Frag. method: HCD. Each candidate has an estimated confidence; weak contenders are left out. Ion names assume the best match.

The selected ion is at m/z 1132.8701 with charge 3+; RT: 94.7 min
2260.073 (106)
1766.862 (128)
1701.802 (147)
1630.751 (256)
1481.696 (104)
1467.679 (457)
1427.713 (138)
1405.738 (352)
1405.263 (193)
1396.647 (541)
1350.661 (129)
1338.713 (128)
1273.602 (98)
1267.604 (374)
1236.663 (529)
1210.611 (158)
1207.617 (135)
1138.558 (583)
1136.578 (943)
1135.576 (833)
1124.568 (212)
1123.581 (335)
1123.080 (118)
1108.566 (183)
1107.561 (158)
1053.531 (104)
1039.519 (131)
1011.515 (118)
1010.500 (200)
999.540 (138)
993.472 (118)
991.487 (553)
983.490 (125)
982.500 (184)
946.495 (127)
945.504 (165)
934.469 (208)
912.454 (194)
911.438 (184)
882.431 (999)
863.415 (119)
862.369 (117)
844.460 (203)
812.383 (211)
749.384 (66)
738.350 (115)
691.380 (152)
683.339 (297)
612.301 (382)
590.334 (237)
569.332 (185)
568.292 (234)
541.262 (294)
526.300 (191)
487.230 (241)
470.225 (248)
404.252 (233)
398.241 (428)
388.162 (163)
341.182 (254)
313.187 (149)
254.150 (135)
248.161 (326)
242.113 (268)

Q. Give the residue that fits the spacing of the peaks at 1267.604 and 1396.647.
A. The gap comes to 129.043. The residue that fits is glutamate (E), residue mass 129.043.

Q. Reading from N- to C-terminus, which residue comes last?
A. Lysine, i.e. K.

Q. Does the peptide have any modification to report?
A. None to report.

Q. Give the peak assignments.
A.
248.161	y2
404.252	y4
590.334	y5
691.380	y6
934.469	y8
991.487	y9
1138.558	y10
1267.604	y11
1396.647	y12
1467.679	y13
1630.751	y14
1701.802	y15
749.384	b7
863.415	b8
1010.500	b9
1123.581	b10
1236.663	b11
1766.862	b16
993.472	b9-NH3
982.500	a9

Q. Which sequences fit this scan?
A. KSGTIFDNFLITNDEAYAEEFGNETWGVTK
P(correct): 99%

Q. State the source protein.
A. Calreticulin (CALR, P27797), residues 322 to 351.

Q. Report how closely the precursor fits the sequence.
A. Against the calculated m/z of 1132.8684, the error is +1.5 ppm.

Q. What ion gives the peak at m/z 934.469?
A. The peak at m/z 934.469 belongs to y8, i.e. the last 8 residues (NETWGVTK), charge 1+.